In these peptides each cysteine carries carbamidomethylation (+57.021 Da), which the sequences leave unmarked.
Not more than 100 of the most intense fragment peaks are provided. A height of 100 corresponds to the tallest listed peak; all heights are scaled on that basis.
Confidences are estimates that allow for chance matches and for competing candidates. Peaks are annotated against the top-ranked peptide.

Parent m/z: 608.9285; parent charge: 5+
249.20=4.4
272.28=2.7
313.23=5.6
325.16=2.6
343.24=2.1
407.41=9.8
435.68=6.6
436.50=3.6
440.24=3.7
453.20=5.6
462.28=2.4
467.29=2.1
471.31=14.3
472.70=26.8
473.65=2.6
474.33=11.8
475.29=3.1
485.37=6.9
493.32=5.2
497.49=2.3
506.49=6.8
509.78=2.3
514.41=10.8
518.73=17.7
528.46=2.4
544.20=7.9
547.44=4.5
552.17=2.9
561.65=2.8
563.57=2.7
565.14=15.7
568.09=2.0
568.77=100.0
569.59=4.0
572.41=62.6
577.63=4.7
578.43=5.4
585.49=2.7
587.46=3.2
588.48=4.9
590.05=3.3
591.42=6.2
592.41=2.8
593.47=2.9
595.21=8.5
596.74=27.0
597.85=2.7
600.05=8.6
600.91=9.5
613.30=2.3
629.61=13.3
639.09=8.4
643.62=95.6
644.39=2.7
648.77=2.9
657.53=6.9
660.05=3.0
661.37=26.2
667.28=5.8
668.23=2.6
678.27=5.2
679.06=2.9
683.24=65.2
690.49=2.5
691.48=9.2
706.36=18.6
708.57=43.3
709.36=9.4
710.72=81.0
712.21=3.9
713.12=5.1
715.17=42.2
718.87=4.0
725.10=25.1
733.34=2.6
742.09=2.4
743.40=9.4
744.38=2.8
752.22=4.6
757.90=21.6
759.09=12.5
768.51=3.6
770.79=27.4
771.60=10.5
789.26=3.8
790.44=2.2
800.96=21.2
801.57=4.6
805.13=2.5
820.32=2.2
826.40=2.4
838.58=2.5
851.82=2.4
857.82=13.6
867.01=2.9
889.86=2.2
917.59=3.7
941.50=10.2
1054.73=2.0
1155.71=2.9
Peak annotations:
708.57 y12++
757.90 y20+++
800.96 y21+++
471.31 b5
857.82 y23+++ or y15-NH3++
407.41 y6++
743.40 b22+++
313.23 b3
Candidate: ALQSAGLEVTAIRDVTPVPHN(deam)GCRPPKR
Reliability: high, 95%
Calculated mass: 3039.6036 Da
Precursor error: +0.8 ppm
Matched intensity: 12%
Cleavages seen: 6 of 27
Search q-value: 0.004
Organism: Staphylococcus aureus
Observed mass: 3039.606 Da
Order not fixed by the main ion series: A1-Q3, S4-A5, G6-L7, V9-T16, P17-G22, C23-R28

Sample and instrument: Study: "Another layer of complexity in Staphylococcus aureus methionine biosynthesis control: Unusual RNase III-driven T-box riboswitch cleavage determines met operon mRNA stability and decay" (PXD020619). The sample material stems from Staphylococcus aureus subsp. aureus str. Newman. Sample conditions: strain: Newman; material: cells; medium: chemically defined medium without methionine; treatment: methionine addition after methionine deprivation; dose: 10 mM methionine; time: 60 min after methionine addition; method: Orbitrap Elite, label-free. Proteolysis was carried out with trypsin. The data were collected using CID fragmentation. Fragment m/z values are accurate only to about 0.5.